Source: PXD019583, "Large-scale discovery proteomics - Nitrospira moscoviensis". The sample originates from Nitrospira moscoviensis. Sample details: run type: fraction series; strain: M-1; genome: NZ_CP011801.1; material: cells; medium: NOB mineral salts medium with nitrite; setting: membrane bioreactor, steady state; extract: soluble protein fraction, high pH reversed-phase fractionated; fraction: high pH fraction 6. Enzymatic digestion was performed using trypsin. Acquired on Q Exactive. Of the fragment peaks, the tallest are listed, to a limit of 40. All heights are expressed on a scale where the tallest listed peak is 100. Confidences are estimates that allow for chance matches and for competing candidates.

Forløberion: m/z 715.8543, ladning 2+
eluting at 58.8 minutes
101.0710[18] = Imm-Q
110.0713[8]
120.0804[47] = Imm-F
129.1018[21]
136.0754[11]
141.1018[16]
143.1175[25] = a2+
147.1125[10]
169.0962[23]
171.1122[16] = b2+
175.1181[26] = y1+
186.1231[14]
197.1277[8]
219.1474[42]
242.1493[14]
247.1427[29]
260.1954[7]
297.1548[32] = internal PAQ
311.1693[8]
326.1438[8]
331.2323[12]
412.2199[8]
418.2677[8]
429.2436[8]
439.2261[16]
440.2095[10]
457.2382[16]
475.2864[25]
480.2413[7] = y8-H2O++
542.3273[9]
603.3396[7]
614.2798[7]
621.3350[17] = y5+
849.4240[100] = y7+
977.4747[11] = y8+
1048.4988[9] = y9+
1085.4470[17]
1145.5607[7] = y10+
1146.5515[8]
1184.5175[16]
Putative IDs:
- GLDPAQPMPFTTR 99%
Modified residues: none | Elemental formula: C63H99N17O19S | Calculated monoisotopic mass: 1429.7024 Da | Share of listed intensity explained: 45% | Backbone bonds with an ion: 7 of 12 | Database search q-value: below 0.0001 | From protein: Shikimate kinase (NITMOv2_3438, A0A0K2GFU0) | Residues: 47-59 | Stretches of unproven order: G1-L2, P7-M8, P9-T12